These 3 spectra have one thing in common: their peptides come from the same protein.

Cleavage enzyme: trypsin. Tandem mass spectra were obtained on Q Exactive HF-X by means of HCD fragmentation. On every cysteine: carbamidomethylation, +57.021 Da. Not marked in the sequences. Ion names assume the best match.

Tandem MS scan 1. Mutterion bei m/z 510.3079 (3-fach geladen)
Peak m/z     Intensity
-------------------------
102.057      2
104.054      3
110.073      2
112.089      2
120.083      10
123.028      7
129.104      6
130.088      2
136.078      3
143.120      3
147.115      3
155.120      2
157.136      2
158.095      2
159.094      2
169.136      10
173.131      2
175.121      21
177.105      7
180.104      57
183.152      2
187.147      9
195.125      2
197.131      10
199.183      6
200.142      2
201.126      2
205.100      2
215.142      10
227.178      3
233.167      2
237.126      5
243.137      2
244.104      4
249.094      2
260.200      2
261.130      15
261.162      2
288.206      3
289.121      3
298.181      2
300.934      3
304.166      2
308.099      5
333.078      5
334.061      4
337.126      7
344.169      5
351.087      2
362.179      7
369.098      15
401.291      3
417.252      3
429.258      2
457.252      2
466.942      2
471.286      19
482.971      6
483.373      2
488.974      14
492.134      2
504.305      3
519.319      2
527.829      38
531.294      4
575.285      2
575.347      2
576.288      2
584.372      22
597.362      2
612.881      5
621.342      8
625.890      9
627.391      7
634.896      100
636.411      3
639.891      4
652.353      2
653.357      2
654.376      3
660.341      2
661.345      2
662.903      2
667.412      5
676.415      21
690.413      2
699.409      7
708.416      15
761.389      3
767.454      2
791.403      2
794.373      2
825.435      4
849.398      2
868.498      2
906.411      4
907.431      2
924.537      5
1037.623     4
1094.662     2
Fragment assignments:
m/z 175.12: y(1) +R
m/z 288.21: y(2) +I
m/z 401.29: y(3) +I
m/z 627.39: y(5) +PE
m/z 471.29: y(8)(2+) +GTR
m/z 527.83: y(9)(2+) +I
m/z 584.37: y(10)(2+) +I
m/z 634.90: y(11)(2+) +T
m/z 708.42: y(12)(2+) +M(+15.99)
m/z 261.13: b(2) +LM(+15.99)
m/z 362.18: b(3) +T
m/z 158.10: y(1)-NH3
m/z 924.54: y(8)-NH3
m/z 1037.62: y(9)-NH3
m/z 519.32: y(9)-NH3(2+)
m/z 625.89: y(11)-H2O(2+)
m/z 676.42: y(12)-CH4SO(2+)
m/z 699.41: y(12)-H2O(2+)
m/z 197.13: b(2)-CH4SO
m/z 298.18: b(3)-CH4SO
m/z 344.17: b(3)-H2O
m/z 457.25: b(4)-H2O
m/z 488.97: p-CH4SO(3+)
m/z 504.31: p-H2O(3+)
m/z 187.15: int TI-CO
m/z 199.18: int II-CO
m/z 215.14: int TI
m/z 227.18: int II
m/z 243.14: int EI
m/z 249.09: int M(+15.99)T
m/z 102.06: immonium E
m/z 104.05: immonium M
m/z 112.09: immonium R-NH3
ID: LM(+15.99)TIIGTRPEIIR - firm
Likely also present: MGHITILTENIER, charge 3, m/z 509.61; its peaks: y(2) 304.17, y(3) 417.25, y(4) 531.29, b(6) 653.36, y(5) 660.34, y(6) 761.39

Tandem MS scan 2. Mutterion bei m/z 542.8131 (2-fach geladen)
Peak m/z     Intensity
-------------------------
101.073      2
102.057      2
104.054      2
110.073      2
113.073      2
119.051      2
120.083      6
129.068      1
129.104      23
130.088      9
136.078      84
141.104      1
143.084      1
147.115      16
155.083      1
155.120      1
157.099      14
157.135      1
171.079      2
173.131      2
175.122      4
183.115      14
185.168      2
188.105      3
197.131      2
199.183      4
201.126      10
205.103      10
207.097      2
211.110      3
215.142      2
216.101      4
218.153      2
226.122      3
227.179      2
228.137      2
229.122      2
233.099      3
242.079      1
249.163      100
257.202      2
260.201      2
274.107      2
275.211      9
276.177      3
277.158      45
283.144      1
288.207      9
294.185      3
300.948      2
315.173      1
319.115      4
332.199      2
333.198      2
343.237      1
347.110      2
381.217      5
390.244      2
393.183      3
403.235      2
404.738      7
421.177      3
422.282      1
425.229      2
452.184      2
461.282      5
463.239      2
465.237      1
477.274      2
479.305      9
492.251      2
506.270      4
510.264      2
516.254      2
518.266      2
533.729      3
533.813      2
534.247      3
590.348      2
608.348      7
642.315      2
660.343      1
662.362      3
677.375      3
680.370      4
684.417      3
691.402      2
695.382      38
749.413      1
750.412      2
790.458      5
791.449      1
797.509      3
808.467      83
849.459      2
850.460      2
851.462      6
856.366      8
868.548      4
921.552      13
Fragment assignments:
m/z 147.12: y(1) +K
m/z 275.21: y(2) +K
m/z 422.28: y(3) +F
m/z 479.31: y(4) +G
m/z 608.35: y(5) +E
m/z 695.38: y(6) +S
m/z 808.47: y(7) +L
m/z 404.74: y(7)(2+)
m/z 921.55: y(8) +L
m/z 461.28: y(8)(2+)
m/z 277.16: b(2) +YL
m/z 390.24: b(3) +L
m/z 477.27: b(4) +S
m/z 129.10: y(1)-H2O
m/z 130.09: y(1)-NH3
m/z 257.20: y(2)-H2O
m/z 677.38: y(6)-H2O
m/z 790.46: y(7)-H2O
m/z 249.16: a(2)
m/z 173.13: int LS-CO
m/z 183.12: int LS-H2O
m/z 199.18: int LL-CO
m/z 201.13: int LS
m/z 227.18: int LL
m/z 274.11: int SEG
m/z 276.18: int FK
m/z 333.20: int GFK
m/z 421.18: int SEGF
m/z 102.06: immonium E
m/z 120.08: immonium F
m/z 136.08: immonium Y
ID: YLLSEGFKK - firm

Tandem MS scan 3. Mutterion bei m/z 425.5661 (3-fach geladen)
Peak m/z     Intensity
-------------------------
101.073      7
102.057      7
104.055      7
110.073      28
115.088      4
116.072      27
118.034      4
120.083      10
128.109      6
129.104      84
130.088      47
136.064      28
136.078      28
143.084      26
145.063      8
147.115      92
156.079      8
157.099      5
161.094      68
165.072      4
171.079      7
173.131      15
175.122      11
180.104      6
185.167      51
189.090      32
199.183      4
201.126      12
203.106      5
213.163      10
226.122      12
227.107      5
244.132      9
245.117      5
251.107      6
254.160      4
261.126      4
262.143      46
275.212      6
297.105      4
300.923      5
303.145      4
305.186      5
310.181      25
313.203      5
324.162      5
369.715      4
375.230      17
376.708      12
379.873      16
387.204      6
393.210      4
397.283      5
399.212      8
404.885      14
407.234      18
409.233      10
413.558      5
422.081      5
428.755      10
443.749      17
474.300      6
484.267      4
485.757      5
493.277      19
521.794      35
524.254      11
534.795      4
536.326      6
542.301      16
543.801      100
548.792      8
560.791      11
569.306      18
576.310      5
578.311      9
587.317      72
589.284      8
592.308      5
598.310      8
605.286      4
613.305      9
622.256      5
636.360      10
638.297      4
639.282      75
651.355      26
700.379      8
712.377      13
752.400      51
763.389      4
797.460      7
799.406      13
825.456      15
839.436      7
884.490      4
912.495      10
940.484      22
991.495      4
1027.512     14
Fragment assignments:
m/z 147.12: y(1) +K
m/z 262.14: y(2) +D
m/z 375.23: y(3) +L
m/z 474.30: y(4) +V
m/z 428.76: y(7)(2+) +RPE
m/z 493.28: y(8)(2+) +E
m/z 543.80: y(9)(2+) +T
m/z 587.32: y(10)(2+) +S
m/z 189.09: b(2) +TS
m/z 129.10: y(1)-H2O
m/z 130.09: y(1)-NH3
m/z 244.13: y(2)-H2O
m/z 245.12: y(2)-NH3
m/z 484.27: y(8)-H2O(2+)
m/z 534.80: y(9)-H2O(2+)
m/z 578.31: y(10)-H2O(2+)
m/z 171.08: b(2)-H2O
m/z 161.09: a(2)
m/z 387.20: int TER
m/z 102.06: immonium E
ID: TSTERPEVLDK - good

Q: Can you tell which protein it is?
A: UDP-N-acetylglucosamine 2-epimerase (Non-hydrolyzing) (wecB, A0AAW9JSX2, Carnobacterium maltaromaticum).

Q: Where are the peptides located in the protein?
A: LMTIIGTRPEIIR (6-18), YLLSEGFKK (154-162), TSTERPEVLDK (301-311).

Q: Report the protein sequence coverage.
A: Coverage by residue: 33 of 374 (9%).